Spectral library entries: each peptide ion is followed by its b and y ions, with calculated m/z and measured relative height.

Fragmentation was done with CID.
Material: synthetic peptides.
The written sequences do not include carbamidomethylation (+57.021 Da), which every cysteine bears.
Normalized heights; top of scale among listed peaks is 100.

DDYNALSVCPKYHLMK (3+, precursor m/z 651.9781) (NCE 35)
231.061 5 b2
278.153 4 y2
394.124 5 b3
458.757 3 y7^2+
508.167 6 b4
538.773 19 y8^2+
579.205 23 b5
588.307 19 y9^2+
631.823 72 y10^2+
688.365 100 y11^2+
692.289 7 b6
723.883 57 y12^2+
779.321 2 b7
780.905 75 y13^2+
782.348 19 b13^2+
838.891 2 b14^2+
862.437 62 y14^2+
878.389 1 b8
904.411 2 b15^2+
916.507 2 y7

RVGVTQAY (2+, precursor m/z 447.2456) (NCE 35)
182.081 23 y1
253.118 6 y2
313.198 13 b3
321.190 9 b6^2+
356.709 19 b7^2+
381.177 2 y3
412.267 6 b4
513.314 4 b5
581.293 100 y5
641.373 4 b6
712.410 15 b7

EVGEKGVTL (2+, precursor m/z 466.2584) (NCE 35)
132.102 3 y1
229.118 12 b2
233.150 100 y2
332.218 3 y3
352.203 24 y7^2+
389.239 7 y4
400.711 9 b8^2+
401.737 3 y8^2+
517.334 29 y5
646.377 1 y6
699.367 9 b7
703.398 44 y7
800.415 11 b8

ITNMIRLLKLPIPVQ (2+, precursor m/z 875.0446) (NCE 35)
329.182 1 b3
343.198 55 y3
456.282 3 y4
460.222 2 b4
542.339 2 b9^2+
553.334 28 y5
573.307 1 b5
598.881 5 b10^2+
645.437 4 y11^2+
647.407 5 b11^2+
666.419 32 y6
703.949 10 b12^2+
729.408 11 b6
752.476 6 b13^2+
767.979 6 y13^2+
794.513 14 y7
802.010 48 b14^2+
818.503 5 y14^2+
842.492 11 b7
907.598 2 y8
955.576 62 b8
1020.682 4 y9
1083.671 51 b9
1176.783 5 y10
1196.755 71 b10
1289.867 2 y11
1293.807 3 b11
1406.892 100 b12
1503.944 6 b13

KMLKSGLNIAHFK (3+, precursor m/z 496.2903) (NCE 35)
147.113 2 y1
147.594 2 y2^2+
187.117 2 b3^2+
216.124 2 y3^2+
251.642 2 y4^2+
260.143 6 b2
294.181 22 y2
294.681 4 b5^2+
308.184 26 y5^2+
365.206 15 y6^2+
373.227 21 b3
379.733 2 b7^2+
421.748 3 y7^2+
431.240 29 y3
436.755 32 b8^2+
450.259 7 y8^2+
501.322 3 b4
502.277 34 y4
528.815 5 b10^2+
557.822 11 y10^2+
588.354 6 b5
597.345 30 b11^2+
614.364 17 y11^2+
615.361 100 y5
645.375 1 b6
670.879 24 b12^2+
679.884 61 y12^2+
729.404 7 y6
758.459 1 b7
842.488 1 y7
872.502 24 b8

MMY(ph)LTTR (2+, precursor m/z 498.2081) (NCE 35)
175.119 2 y1
245.653 1 y4^2+
263.088 13 b2
276.167 5 y2
377.214 9 y3
432.688 21 y6^2+
490.298 16 y4
506.118 8 b3
619.202 5 b4
720.250 2 b5
733.328 100 y5
864.369 33 y6

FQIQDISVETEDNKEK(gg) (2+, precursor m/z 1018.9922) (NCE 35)
389.218 8 b3
390.198 6 y2
517.277 6 b4
518.293 11 y3
553.752 2 y8^2+
632.336 47 y4
703.344 1 y11^2+
745.388 17 b6
747.363 22 y5
760.857 2 y12^2+
824.397 2 b14^2+
824.887 6 y13^2+
832.420 5 b7
876.406 15 y6
881.429 41 y14^2+
888.918 4 b15^2+
931.488 10 b8
945.458 3 y15^2+
977.453 58 y7
1060.531 8 b9
1106.496 61 y8
1161.579 4 b10
1205.564 29 y9
1290.621 3 b11
1292.596 100 y10
1405.681 35 y11
1519.691 3 b13
1520.708 20 y12
1647.786 4 b14
1648.766 13 y13
1761.850 6 y14
1776.829 14 b15

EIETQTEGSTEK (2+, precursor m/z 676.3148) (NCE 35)
243.134 10 b2
276.155 14 y2
325.653 14 y6^2+
372.177 7 b3
376.177 3 y7^2+
377.203 14 y3
464.235 17 y4
473.224 10 b4
490.730 14 y9^2+
521.257 62 y5
555.251 55 y10^2+
601.283 14 b5
611.794 45 y11^2+
650.299 69 y6
751.347 100 y7
831.373 7 b7
879.405 38 y8
888.395 7 b8
975.427 7 b9
980.453 62 y9
1076.474 21 b10
1109.496 48 y10
1205.517 10 b11